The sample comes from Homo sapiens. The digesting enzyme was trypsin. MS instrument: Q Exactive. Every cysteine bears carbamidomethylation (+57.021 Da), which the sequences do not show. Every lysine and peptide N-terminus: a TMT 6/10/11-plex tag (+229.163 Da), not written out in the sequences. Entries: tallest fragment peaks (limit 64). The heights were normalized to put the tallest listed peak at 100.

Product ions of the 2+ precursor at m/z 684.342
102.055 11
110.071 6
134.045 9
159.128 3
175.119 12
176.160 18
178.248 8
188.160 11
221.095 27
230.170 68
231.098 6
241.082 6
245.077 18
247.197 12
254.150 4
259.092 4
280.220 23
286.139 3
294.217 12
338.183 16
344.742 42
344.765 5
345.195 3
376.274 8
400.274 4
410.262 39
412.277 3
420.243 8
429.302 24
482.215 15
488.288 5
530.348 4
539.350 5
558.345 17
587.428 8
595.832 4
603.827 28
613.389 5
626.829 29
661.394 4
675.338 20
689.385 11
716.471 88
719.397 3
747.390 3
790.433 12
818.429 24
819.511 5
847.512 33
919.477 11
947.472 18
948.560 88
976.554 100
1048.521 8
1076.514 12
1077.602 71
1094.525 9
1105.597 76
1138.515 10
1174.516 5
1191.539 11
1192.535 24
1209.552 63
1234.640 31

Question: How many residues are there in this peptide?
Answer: Number of residues: 7.

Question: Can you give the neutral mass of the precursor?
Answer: Evaluating 2 × (m/z − 1.00728) gives 1366.669 Da.

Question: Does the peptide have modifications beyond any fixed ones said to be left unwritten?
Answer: Negative.

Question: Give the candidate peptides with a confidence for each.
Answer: KEMEEED [near certain]

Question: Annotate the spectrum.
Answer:
imm(E) 102.055
y1 134.045
whole tag 230.170
y2-H2O 245.077
b1 587.428
precursor-H2O²⁺ 675.338
b2 716.471
a3 819.511
b3 847.512
a4 948.560
b4 976.554
a5 1077.602
b5 1105.597
b6 1234.640

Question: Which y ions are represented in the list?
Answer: y1.

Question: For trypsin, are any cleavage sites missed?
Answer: 1 skipped, after K1.